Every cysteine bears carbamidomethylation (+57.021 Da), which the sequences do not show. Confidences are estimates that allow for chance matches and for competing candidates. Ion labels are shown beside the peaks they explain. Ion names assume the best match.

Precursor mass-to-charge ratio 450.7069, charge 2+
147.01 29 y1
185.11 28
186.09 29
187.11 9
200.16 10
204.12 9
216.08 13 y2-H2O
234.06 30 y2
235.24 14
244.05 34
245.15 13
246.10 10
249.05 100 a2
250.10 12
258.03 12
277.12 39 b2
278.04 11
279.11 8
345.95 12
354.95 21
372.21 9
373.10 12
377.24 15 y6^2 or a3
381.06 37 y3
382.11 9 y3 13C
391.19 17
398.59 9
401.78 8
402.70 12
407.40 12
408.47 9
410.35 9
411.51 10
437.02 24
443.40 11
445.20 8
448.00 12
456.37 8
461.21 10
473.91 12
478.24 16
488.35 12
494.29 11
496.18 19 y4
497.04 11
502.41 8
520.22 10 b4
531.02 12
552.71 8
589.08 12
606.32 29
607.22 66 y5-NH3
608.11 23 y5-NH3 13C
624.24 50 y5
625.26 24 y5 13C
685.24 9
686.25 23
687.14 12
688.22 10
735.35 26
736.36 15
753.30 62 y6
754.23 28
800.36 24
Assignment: FEQDFSK
Estimated confidence: 99%
Elemental formula: C41H57N9O14
Calculated mass: 899.4025 Da
Error: -3.6 ppm
Intensity explained: 43%
Protein match: Inosine-5'-monophosphate dehydrogenase (guaB, D6GQT6)
Residues: 141-147
Protein's organism: Filifactor alocis
Measured neutral mass: 899.399 Da

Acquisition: Sample origin: Filifactor alocis. The study compares the whole proteomes of a Filifactor alocis reference strain and nine clinical oral isolates by label-free quantification, in triplicate cultures per strain. Strains carrying the RTX toxin gene ftxA are compared with strains lacking it. The proteins had been digested by trypsin. Acquisition: HCD on Orbitrap Fusion. MS2 resolution: low (0.5 m/z tolerance).